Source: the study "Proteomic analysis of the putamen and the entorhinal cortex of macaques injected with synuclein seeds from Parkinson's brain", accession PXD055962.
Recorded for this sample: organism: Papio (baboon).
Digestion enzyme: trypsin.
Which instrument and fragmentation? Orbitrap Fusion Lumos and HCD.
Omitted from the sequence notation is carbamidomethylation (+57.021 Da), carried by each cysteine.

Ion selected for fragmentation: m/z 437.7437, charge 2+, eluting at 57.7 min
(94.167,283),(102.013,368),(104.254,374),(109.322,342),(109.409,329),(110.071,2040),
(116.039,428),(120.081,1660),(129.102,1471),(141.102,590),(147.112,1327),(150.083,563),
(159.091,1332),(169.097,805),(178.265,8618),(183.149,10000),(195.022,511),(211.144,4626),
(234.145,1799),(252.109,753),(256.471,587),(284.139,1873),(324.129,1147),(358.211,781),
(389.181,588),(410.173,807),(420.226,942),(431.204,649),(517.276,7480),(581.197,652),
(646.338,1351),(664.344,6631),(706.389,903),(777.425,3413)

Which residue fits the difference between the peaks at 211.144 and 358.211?
Measured gap 147.067 versus residue mass 147.068: a match to phenylalanine (F).

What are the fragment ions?
183.149 -> a2, 517.276 -> y4, 664.344 -> y5, 211.144 -> b2, 777.425 -> y6, 284.139 -> int(PW), 234.145 -> y2, 120.081 -> immonium F, 129.102 -> y1-18, 646.338 -> y5-18, 159.091 -> immonium W, 147.112 -> y1, 420.226 -> y3, 358.211 -> b3, 431.204 -> int(FPW)

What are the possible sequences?
PLFPWSK
How sure: 99%

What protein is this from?
Serine/threonine-protein kinase 32C (STK32C, A0A096NSV8, Papio anubis), residues 57 to 63.